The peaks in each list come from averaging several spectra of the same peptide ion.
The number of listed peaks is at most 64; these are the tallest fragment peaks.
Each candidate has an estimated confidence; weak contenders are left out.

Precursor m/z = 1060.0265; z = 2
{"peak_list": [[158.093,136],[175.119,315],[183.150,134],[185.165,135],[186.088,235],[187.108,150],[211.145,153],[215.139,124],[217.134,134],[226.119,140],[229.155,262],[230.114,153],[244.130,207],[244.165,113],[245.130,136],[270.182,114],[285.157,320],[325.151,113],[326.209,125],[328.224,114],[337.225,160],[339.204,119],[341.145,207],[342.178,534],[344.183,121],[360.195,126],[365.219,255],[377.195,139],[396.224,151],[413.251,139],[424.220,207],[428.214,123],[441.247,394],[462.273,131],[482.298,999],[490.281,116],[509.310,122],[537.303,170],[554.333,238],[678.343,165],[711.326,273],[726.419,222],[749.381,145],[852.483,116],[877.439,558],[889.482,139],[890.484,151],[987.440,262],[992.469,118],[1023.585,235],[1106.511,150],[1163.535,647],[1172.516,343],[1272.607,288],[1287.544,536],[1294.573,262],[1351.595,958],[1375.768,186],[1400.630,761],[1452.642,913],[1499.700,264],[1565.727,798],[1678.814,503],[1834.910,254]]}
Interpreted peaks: 175.119: y1 +R; 377.195: y3 +AM; 490.281: y4 +L; 678.343: y6 +GM; 749.381: y7 +A; 877.439: y9 +GA; 992.469: y10 +D; 1106.511: y11 +N; 1163.535: y12 +G; 1294.573: y13 +M; 1351.595: y14 +G; 1452.642: y15 +T; 1565.727: y16 +L; 1678.814: y17 +I; 1834.910: y19 +GV; 186.088: b2 +NA; 285.157: b3 +V; 342.178: b4 +G; 441.247: b5 +V; 554.333: b6 +I; 325.151: b4-NH3; 424.220: b5-NH3; 537.303: b6-NH3; 158.093: a2; 413.251: a5; 215.139: int LT; 217.134: int ML-CO; 245.130: int ML; 270.182: int GVI; 328.224: int ILT
Top candidate: NAVGVILTGMGNDGAAGMLAMR (0.99)
Modifications: none; Chemical formula: C87H151N27O28S3; Theoretical neutral mass: 2118.0384 Da; Intensity explained: 54%; Cleavages seen: 17 of 21; Protein: Protein-glutamate methylesterase/protein-glutamine glutaminase (cheB, P07330); Organism: Escherichia coli

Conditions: The sample was prepared from Escherichia coli. Peptides were fragmented with HCD.